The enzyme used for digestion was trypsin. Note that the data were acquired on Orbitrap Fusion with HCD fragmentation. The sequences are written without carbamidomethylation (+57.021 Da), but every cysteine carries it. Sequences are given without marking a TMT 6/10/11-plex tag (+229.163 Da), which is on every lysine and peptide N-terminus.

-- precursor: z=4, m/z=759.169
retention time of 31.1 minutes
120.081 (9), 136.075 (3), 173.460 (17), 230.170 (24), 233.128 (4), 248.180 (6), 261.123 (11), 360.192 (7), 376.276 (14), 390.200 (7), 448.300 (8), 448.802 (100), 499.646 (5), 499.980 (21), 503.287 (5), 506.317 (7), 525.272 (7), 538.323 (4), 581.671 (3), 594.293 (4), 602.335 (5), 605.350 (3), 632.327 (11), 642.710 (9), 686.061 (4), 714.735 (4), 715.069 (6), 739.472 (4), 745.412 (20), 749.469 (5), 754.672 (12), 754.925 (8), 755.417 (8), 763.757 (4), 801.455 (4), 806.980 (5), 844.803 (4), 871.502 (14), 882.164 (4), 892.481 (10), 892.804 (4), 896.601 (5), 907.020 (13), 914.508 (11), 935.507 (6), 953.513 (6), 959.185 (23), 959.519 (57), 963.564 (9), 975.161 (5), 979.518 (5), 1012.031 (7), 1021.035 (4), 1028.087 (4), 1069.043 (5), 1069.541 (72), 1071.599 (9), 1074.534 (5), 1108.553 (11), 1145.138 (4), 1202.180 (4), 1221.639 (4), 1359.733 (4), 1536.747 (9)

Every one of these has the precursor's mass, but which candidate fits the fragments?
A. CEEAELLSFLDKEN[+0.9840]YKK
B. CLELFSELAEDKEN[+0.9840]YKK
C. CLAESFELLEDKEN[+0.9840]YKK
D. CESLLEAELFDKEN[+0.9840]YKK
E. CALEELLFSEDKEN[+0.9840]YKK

B fits best.

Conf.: very high
Assigned peaks: 448.802 = y3^2, 1069.541 = b14^2, 230.170 = tag ion, 499.980 = y6^3, 745.412 = b4, 376.276 = y1, 871.502 = y8^2, 907.020 = y9^2, 754.672 = precursor-H2O^4, 632.327 = b3, 1108.553 = b7, 892.481 = b5, 1071.599 = y12^2, 120.081 = Imm-F, 642.710 = y10^3, 1536.747 = b11, 963.564 = y10^2, 754.925 = precursor-H2O^4 13C, 506.317 = y4^2, 390.200 = b1, 1012.031 = b13^2, 715.069 = y12^3 13C, 896.601 = y3, 806.980 = y7^2, 749.469 = y6^2, 602.335 = int EDK, 503.287 = b2, 979.518 = b6, 1145.138 = y13^2, 1028.087 = y11^2, 1221.639 = b8, 801.455 = y14^3, 882.164 = y16^3, 763.757 = y13^3, 714.735 = y12^3, 538.323 = y7^3, 136.075 = Imm-Y